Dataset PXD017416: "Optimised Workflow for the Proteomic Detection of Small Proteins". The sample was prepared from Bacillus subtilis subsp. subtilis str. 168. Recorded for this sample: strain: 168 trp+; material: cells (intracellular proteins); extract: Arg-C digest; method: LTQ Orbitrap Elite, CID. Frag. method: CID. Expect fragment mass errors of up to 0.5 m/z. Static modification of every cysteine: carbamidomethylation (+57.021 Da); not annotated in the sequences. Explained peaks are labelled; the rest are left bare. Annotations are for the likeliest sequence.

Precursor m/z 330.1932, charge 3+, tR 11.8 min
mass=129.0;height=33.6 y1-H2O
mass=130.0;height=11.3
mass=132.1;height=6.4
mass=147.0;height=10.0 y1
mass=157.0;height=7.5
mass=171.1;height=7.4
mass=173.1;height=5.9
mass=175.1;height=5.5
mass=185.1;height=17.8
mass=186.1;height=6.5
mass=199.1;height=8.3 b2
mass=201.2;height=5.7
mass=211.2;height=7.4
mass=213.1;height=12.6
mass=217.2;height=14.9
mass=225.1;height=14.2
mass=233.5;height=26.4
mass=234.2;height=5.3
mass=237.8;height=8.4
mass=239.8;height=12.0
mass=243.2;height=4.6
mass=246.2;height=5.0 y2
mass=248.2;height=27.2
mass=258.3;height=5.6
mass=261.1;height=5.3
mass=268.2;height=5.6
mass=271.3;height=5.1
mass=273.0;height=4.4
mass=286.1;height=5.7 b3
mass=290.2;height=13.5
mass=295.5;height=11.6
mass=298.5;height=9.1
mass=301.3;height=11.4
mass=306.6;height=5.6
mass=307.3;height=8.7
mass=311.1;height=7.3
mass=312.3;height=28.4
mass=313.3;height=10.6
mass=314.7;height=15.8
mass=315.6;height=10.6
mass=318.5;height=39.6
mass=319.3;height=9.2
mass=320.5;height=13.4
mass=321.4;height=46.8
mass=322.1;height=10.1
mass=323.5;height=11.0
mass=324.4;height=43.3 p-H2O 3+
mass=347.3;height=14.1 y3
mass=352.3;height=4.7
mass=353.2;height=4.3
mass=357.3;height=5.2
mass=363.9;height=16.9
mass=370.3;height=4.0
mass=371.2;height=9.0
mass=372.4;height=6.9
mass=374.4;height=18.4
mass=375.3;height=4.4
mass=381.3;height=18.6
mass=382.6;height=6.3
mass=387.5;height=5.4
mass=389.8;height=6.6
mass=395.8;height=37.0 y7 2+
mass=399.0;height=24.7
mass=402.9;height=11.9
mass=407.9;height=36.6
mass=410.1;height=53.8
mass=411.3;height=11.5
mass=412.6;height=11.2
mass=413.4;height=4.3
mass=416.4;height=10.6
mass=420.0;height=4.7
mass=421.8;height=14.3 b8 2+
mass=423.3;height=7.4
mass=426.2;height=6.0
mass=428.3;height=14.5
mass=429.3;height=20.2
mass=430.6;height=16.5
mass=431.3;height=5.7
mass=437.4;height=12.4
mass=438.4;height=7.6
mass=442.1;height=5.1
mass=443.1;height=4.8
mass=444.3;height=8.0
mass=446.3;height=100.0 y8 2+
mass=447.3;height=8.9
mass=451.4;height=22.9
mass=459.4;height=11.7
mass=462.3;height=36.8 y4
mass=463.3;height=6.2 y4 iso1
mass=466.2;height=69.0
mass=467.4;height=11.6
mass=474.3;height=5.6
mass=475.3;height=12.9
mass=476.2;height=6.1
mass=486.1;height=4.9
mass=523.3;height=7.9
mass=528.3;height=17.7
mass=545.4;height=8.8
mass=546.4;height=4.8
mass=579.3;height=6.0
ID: PTSLKDTVK
Match probability: 99%
Molecular formula: C43H77N11O15
Calculated monoisotopic mass: 987.5601 Da
Explained intensity: 22%
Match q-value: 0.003
Taxon: Bacillus subtilis
Observed mass: 987.558 Da
Stretches of unproven order: L4-K5